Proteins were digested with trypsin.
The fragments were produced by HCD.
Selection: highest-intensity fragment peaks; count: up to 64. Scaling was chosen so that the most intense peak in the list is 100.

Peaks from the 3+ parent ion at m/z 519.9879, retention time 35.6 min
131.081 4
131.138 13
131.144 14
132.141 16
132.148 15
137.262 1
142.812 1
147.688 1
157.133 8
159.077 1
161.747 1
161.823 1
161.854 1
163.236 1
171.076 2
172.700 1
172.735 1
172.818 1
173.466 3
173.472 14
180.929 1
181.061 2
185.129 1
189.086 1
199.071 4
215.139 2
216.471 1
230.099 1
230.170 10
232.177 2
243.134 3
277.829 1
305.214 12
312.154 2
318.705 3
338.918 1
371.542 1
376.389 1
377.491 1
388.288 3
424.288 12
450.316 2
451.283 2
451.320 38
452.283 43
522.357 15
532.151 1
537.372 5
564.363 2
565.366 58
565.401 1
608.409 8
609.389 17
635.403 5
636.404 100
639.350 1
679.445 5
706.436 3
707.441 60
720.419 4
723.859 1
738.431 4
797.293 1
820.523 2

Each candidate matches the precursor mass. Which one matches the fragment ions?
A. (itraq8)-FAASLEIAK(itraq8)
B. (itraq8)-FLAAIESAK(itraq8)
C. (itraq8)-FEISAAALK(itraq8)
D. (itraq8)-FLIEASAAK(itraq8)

Result: B, (itraq8)-FLAAIESAK(itraq8). Compare the matched b and y ions: 3 for A, 9 for B, 2 for C and 4 for D.

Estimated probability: 99%
Fragment annotation: 451.32 [y_1], 522.36 [y_2], 609.39 [y_3], 738.43 [y_4], 452.28 [b_1], 565.37 [b_2], 636.40 [b_3], 707.44 [b_4], 820.52 [b_5], 720.42 [y_4-H2O], 424.29 [a_1], 537.37 [a_2], 608.41 [a_3], 679.45 [a_4], 131.08 [int(SA-CO)], 157.13 [int(LA-CO)], 159.08 [int(SA)], 185.13 [int(LA)], 215.14 [int(IE-CO)], 243.13 [int(IE)], 305.21 [intact tag]